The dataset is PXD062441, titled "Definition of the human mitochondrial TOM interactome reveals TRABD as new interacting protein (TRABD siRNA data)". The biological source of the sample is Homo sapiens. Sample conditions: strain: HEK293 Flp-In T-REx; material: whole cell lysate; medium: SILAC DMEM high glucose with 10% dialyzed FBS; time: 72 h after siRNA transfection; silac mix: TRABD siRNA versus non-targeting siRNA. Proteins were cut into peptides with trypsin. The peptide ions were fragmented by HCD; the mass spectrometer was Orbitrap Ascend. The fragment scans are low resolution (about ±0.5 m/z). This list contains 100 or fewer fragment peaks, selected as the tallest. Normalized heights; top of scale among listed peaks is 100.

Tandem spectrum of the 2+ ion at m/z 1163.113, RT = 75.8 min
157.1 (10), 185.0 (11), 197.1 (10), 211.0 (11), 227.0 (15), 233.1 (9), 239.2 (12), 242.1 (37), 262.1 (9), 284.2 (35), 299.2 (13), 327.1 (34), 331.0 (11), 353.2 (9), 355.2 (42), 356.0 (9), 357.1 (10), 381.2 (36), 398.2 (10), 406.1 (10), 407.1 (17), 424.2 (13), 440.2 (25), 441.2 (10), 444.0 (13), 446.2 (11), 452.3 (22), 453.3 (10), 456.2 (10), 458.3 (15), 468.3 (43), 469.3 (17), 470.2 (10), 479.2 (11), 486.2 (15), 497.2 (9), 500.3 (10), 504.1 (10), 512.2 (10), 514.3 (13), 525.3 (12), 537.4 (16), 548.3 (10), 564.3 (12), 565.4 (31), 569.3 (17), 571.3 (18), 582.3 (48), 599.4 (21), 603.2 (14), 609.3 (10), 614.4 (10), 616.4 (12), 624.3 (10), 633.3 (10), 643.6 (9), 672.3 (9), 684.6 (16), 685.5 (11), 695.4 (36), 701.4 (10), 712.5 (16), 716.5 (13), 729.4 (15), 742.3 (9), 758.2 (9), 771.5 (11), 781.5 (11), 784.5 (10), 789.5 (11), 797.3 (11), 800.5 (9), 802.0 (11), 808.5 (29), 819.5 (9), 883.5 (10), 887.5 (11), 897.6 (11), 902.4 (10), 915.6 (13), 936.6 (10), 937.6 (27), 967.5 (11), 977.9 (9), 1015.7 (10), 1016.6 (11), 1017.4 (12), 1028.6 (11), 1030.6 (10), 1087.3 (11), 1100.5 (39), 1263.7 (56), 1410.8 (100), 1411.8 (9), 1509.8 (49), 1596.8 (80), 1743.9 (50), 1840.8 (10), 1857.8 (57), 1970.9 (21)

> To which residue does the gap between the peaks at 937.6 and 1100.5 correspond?
The two peaks differ by 162.9; this matches tyrosine (Y), residue mass 163.1.

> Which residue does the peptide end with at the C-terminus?
Lysine, symbol K.

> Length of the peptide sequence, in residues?
The peptide is 20 residues long.

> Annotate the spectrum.
y3 +PEK[+8.0142] at 381.2 | y5 +NS at 582.3 | y6 +L at 695.4 | y7 +I at 808.5 | y8 +E at 937.6 | y9 +Y at 1100.5 | y10 +Y at 1263.7 | y11 +F at 1410.8 | y12 +V at 1509.8 | y13 +S at 1596.8 | y14 +F at 1743.9 | y15 +N at 1857.8 | y16 +L at 1970.9 | b4 at 355.2 | b7 +LNF at 729.4 | b9 +SV at 915.6 | b6-NH3 at 565.4 | b9-H2O at 897.6 | a5 at 440.2 | a7 at 701.4 | a9 at 887.5 | y2 or b3 at 284.2 | y4 or b5 at 468.3 | y5-H2O or b6-H2O at 564.3 | b4 iso1 at 356.0 | y11 iso1 at 1411.8

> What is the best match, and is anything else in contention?
LGLALNFSVFYYEILNSPEK[+8.0142] - 99%

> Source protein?
14-3-3 protein beta/alpha (YWHAB, P31946), residues 170 to 189; number of other genes with the same peptide: 1.

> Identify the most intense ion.
That's y11 at m/z 1410.8, in other words the last 11 residues (FYYEILNSPEK), charge 1+.

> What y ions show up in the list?
y3, y5, y6, y7, y8, y9, y10, y11, y12, y13, y14, y15 and y16.